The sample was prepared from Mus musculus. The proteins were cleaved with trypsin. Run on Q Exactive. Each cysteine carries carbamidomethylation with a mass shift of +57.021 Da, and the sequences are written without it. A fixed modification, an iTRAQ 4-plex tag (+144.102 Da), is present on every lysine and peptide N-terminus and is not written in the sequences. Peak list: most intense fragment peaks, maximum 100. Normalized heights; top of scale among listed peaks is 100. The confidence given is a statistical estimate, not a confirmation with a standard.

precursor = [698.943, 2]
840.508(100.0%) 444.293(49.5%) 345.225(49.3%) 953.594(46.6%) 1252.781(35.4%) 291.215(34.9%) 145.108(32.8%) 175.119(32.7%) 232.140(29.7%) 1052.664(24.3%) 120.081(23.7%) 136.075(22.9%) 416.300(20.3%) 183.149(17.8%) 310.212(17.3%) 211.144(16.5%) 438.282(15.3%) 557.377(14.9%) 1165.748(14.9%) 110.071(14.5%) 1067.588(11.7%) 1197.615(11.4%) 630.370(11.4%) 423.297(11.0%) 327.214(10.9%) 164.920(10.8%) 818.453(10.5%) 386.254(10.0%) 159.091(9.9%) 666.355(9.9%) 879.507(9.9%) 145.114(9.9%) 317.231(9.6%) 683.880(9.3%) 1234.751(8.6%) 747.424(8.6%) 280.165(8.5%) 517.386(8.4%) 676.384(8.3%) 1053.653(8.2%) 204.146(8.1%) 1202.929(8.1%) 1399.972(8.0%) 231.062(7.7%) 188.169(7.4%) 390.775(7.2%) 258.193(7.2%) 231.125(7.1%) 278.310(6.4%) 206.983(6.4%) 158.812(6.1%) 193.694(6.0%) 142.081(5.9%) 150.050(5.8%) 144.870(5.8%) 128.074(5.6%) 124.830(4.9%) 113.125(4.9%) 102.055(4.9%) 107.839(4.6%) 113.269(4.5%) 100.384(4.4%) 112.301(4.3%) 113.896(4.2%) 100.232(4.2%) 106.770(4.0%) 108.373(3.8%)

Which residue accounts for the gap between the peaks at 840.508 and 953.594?
The gap comes to 113.086. The residue that fits is leucine or isoleucine (L/I), residue mass 113.084.

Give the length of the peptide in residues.
Residues: 11.

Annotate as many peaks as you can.
m/z 145.108: tag ion
m/z 159.091: immonium W
m/z 175.119: y1
m/z 183.149: internal LP-CO
m/z 204.146: a1
m/z 211.144: internal LP
m/z 232.140: b1
m/z 310.212: internal VLP
m/z 317.231: a2
m/z 327.214: b2-H2O
m/z 345.225: b2
m/z 416.300: a3
m/z 423.297: internal LVLP
m/z 444.293: b3
m/z 557.377: b4
m/z 630.370: y5
m/z 840.508: y7
m/z 953.594: y8
m/z 1052.664: y9
m/z 1165.748: b9

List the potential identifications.
SLVLPIVLWGR
ID confidence: 99%
Other candidates: n/a

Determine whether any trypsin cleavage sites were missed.
Count: 0.

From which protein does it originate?
WD repeat-containing protein 7 (Wdr7, Q920I9), residues 5 to 15.

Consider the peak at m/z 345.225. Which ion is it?
m/z 345.225 represents b2, namely the first 2 residues (SL), charge 1+.